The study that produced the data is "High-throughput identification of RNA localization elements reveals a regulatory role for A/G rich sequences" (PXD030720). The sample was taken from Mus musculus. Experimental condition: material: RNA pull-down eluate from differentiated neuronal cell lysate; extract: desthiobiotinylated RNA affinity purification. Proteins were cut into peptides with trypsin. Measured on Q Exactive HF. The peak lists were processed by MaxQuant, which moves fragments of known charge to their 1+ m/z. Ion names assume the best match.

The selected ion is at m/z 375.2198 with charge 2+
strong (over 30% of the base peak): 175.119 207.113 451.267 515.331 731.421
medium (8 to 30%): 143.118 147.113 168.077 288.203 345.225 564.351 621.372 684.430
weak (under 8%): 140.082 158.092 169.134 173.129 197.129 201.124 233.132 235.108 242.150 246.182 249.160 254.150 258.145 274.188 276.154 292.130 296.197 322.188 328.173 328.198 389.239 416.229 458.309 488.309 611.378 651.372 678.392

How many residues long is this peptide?
7 amino acid residues.

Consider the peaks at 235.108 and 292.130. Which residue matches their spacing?
The peaks are 57.022 apart, matching glycine (G) with residue mass 57.021.

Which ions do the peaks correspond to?
mz,ion
158.092,y1-NH3
175.119,y1
207.113,a2
235.108,b2
242.150,internal-GIA
274.188,y2
292.130,b3
328.198,y3-NH3
345.225,y3
458.309,y4
515.331,y5
678.392,y6

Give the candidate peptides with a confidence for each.
AYGIAVR (confident)

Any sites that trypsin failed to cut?
None present.

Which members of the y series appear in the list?
y1, y2, y3, y4, y5 and y6.

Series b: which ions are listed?
b2 and b3.

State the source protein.
F-box only protein 10 (Fbxo10, Q7TQF2), residues 843 to 849.